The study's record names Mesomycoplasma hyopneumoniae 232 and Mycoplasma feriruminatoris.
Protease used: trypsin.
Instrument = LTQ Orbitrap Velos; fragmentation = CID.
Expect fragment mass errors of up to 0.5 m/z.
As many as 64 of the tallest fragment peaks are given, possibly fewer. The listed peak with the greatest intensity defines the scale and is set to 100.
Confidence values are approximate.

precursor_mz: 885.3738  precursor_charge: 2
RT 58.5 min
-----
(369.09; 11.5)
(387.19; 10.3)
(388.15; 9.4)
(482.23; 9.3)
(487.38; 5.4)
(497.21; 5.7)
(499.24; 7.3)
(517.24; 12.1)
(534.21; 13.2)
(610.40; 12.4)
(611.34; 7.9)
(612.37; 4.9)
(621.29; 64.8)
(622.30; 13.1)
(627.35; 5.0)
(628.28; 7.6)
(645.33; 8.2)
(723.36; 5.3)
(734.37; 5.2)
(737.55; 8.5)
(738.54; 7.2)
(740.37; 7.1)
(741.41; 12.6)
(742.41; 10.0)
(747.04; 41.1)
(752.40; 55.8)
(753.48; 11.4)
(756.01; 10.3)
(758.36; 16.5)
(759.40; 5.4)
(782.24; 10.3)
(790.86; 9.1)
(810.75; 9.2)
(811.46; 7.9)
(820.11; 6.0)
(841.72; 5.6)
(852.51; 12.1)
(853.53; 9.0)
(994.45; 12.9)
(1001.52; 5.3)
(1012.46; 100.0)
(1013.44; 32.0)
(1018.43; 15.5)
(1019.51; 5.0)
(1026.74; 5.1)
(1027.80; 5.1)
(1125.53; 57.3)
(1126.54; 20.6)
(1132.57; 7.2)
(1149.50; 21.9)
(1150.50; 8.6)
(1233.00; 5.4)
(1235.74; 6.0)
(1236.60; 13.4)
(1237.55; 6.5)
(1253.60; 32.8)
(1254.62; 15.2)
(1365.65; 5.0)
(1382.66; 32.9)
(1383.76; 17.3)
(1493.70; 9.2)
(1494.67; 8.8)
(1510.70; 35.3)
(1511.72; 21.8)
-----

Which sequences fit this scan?
MQQEQLEMMSEEEK
Match probability: 99%

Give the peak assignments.
y4+ 534.21, y5+ 621.29, y6+ 752.40, y8+ 1012.46, y9+ 1125.53, y10+ 1253.60, y11+ 1382.66, y12+ 1510.70, y12++ 756.01, y13++ 820.11, b4+ 517.24, b5+ 645.33, b6+ 758.36, b8+ 1018.43, b9+ 1149.50, b10+ 1236.60, b12+ 1494.67, y3-H2O+ 387.19, y6-H2O+ 734.37, y8-H2O+ 994.45, y12-NH3+ 1493.70, y12-H2O++ 747.04, b4-H2O+ 499.24, b5-NH3+ 628.28, b6-H2O+ 740.37, b6-NH3+ 741.41, b8-NH3+ 1001.52, b9-NH3+ 1132.57, y5+ isotope 622.30, y6+ isotope 753.48, b6+ isotope 759.40, y8+ isotope 1013.44, b8+ isotope 1019.51, y9+ isotope 1126.54, b9+ isotope 1150.50, b10+ isotope 1237.55, y10+ isotope 1254.62, y11+ isotope 1383.76, y12+ isotope 1511.72

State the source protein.
Protein translocase subunit SecA (secA, Q601A7, Mesomycoplasma hyopneumoniae), residues 880 to 893.